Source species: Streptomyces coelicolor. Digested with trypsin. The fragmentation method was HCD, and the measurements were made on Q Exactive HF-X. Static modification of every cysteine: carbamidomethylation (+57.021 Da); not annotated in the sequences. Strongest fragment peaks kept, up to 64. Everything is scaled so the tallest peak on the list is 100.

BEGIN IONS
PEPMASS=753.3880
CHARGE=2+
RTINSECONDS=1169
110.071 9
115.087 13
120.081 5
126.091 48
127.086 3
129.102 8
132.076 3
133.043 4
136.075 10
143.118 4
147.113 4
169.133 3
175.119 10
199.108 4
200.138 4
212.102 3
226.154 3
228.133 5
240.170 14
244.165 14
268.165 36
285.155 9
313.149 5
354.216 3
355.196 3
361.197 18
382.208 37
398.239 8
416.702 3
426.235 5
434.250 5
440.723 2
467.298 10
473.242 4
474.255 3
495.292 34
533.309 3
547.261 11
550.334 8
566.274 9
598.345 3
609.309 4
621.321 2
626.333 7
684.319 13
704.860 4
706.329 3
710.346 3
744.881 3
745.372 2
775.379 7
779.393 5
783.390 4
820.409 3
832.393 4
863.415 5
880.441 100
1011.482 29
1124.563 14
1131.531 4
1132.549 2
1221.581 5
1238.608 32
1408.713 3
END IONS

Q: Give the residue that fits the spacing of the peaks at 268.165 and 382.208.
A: Between the peaks lies a gap of 114.043, matching asparagine (N), for which the residue mass is 114.043.

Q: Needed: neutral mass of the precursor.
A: 1504.761 Da, calculated as (m/z − 1.00728) × 2.

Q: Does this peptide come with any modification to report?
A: Yes - acetylation on K2.

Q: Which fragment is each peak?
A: y1+ = 175.119 | y2+ = 361.197 | y4+ = 547.261 | y5+ = 684.319 | y6+ = 783.390 | y7+ = 880.441 | y7++ = 440.723 | y8+ = 1011.482 | y9+ = 1124.563 | y10+ = 1238.608 | y11+ = 1408.713 | y11++ = 704.860 | b2+ = 268.165 | b3+ = 382.208 | b4+ = 495.292 | b5+ = 626.333 | y7-NH3+ = 863.415 | y10-NH3+ = 1221.581 | b5-NH3+ = 609.309 | a2+ = 240.170 | a3+ = 354.216 | a4+ = 467.298 | prec-NH3++ = 744.881 | internal NL-CO = 200.138 | internal NL = 228.133 | internal K(ac)N = 285.155 | internal K(ac)NL = 398.239 | internal PVHGEW = 706.329 | immonium H = 110.071 | immonium K(ac)-NH3 = 126.091 | immonium K(ac) = 143.118

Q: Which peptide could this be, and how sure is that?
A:
1. PK(ac)NLMPVHGEWR: 0.99

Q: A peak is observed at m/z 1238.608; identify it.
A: m/z 1238.608 is y10+: the last 10 residues (NLMPVHGEWR), charge 1+.

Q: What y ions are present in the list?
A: y1, y2, y4, y5, y6, y7, y8, y9, y10 and y11.

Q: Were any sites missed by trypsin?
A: None.

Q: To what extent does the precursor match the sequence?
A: Error in ppm: +0.4 (calculated m/z 753.3877).